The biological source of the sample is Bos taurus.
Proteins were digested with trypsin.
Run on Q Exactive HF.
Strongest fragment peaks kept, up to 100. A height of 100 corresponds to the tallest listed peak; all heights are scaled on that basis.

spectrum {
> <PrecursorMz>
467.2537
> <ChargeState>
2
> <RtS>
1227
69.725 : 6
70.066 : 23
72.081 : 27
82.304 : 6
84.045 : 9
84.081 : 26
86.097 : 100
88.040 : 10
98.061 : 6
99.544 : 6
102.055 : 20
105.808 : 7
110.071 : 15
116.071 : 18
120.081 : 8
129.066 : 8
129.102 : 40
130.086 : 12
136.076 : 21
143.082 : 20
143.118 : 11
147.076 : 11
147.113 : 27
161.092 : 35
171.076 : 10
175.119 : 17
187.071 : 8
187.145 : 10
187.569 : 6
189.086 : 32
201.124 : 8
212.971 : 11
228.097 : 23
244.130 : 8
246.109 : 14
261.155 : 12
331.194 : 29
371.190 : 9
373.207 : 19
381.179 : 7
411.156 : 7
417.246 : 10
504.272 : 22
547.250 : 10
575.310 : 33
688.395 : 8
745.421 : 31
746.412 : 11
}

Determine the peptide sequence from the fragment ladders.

The precursor at m/z 467.2537, charge 2+, has a neutral mass of 932.493 Da.

We read the y series from the C-terminus, starting from water plus a proton (19.018):
y1 147.113: +128.095 = K
y2 261.155: +114.042 = N
y(n) 417.246: +156.091 = possibly R, or G + V (order not shown)
y(n) 504.272: +87.026 = S
y(n) 575.310: +71.038 = A
y(n) 688.395: +113.085 = L/I
y(n) 745.421: +57.026 = G
Subtract the last y ion from the whole peptide (MH+): 188.08 = possibly G + M, or S + T (order not shown)

We read the b series from the N-terminus, starting from a proton (1.007):
b2 189.086: +188.079 = possibly G + M, or S + T (order not shown)
b3 246.109: +57.023 = G

Together the steps give {188.079}GLAS{156.091}NK, with each open stretch written as its mass. I and L are not distinguished.

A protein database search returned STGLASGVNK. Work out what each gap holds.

188.079: ST, 188.080 by calculation
156.091: GV, 156.090 by calculation
The whole peptide comes to 932.493 Da, against 932.493 measured.

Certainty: firm, 99%
Labelled peaks:
mz,ion
72.081,V immonium
84.081,K-NH3 immonium
86.097,L/I immonium
129.102,y1-H2O
130.086,y1-NH3
147.113,y1
161.092,a2
171.076,b2-H2O
189.086,b2
228.097,b3-H2O
244.130,y2-NH3
246.109,b3
261.155,y2
373.207,y8^2+
417.246,y4
504.272,y5
575.310,y6
688.395,y7
745.421,y8